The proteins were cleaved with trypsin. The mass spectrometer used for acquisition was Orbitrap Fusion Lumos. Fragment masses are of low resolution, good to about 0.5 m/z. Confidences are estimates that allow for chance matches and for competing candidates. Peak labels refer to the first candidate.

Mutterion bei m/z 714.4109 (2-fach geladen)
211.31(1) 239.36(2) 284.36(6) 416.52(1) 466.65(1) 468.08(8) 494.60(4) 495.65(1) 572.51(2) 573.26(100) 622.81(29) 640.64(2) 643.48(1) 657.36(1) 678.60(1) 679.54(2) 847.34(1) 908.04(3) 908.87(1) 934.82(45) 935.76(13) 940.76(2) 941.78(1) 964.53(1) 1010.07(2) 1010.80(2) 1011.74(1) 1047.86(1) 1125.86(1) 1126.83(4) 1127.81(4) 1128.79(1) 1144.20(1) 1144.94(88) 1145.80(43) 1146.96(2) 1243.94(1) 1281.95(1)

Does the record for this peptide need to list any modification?
The answer is no.

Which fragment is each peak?
y10 2+	573.26
y10	1144.94
y8	934.82
y10 isotope	1145.80
y11 2+	622.81
y8 isotope	935.76
y8 2+	468.08
b3	284.36
y10-H2O	1126.83
b5	494.60
b12	1281.95
b5 isotope	495.65

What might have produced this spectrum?
ALVPIPESVDFIK (0.99)

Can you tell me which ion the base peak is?
The ion observed at m/z 573.26 is y10 2+. It represents the last 10 residues (PIPESVDFIK), charge 2+.

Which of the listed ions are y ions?
y8, y10 and y11.

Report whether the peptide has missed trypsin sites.
None present.